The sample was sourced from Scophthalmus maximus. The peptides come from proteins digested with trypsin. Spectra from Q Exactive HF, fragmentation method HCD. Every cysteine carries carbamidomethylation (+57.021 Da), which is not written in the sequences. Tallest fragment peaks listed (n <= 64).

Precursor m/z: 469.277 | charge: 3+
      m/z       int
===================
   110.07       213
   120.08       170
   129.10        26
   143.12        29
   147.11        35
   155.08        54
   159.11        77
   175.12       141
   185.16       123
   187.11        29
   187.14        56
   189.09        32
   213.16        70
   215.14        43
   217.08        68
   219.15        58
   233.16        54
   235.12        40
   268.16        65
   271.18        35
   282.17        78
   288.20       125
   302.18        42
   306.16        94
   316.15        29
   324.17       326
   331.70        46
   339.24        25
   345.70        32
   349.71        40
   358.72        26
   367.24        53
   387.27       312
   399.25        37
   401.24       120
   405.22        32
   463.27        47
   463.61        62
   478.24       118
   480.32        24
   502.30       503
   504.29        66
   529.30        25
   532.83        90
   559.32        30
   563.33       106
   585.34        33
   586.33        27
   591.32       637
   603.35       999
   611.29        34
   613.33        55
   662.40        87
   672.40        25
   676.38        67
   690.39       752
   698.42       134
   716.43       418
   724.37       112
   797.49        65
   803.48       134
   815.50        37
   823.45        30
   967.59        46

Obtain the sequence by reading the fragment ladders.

Precursor record: m/z 469.277 | charge 3+ | neutral mass 1404.809 Da.

y fragments, read from the C-terminus, starting with one water and one proton (19.018):
y1 175.12: +156.10 = R
y2 288.20: +113.08 = L/I
y3 387.27: +99.07 = V
y4 502.30: +115.03 = D
y5 603.35: +101.05 = T
y6 716.43: +113.08 = L/I
y7 815.50: +99.07 = V
MH+ - last y ion: 590.32 = a gap, left open

b series read N-terminus first; origin at a proton (1.007):
b2 187.11: +186.10 = possibly S + V
b3 324.17: +137.06 = H
b5 478.24: +154.07 = possibly G + P
b6 591.32: +113.08 = L/I
b7 690.39: +99.07 = V
b8 803.48: +113.09 = L/I

The steps fix [186.10 Da]H[154.07 Da]LVLTDVLR, where a mass stands for residues that they leave open. Read L as L or I.

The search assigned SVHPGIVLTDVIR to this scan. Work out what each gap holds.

The gap of 186.10 is SV, calculated 186.100.
The gap of 154.07 is PG, calculated 154.074.
Calculated mass 1404.809 Da; observed 1404.809 Da.

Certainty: firm
Peak identities: 175.12 y(1) | 288.20 y(2) | 387.27 y(3) | 502.30 y(4) | 603.35 y(5) | 302.18 y(5)(2+) | 716.43 y(6) | 358.72 y(6)(2+) | 815.50 y(7) | 187.11 b(2) | 324.17 b(3) | 478.24 b(5) | 591.32 b(6) | 690.39 b(7) | 345.70 b(7)(2+) | 803.48 b(8) | 271.18 y(2)-17 | 585.34 y(5)-18 | 698.42 y(6)-18 | 349.71 y(6)-18(2+) | 797.49 y(7)-18 | 399.25 y(7)-18(2+) | 967.59 y(9)-18 | 532.83 y(10)-18(2+) | 306.16 b(3)-18 | 159.11 a(2) | 563.33 a(6) | 662.40 a(7) | 463.27 prec-18(3+) | 155.08 int PG | 185.16 int IV-28 | 187.14 int LT-28 | 189.09 int TD-28 | 213.16 int IV | 215.14 int LT | 217.08 int TD | 235.12 int HP | 268.16 int PGI | 316.15 int TDV | 367.24 int PGIV | 405.22 int HPGI | 480.32 int PGIVL | 110.07 imm(H)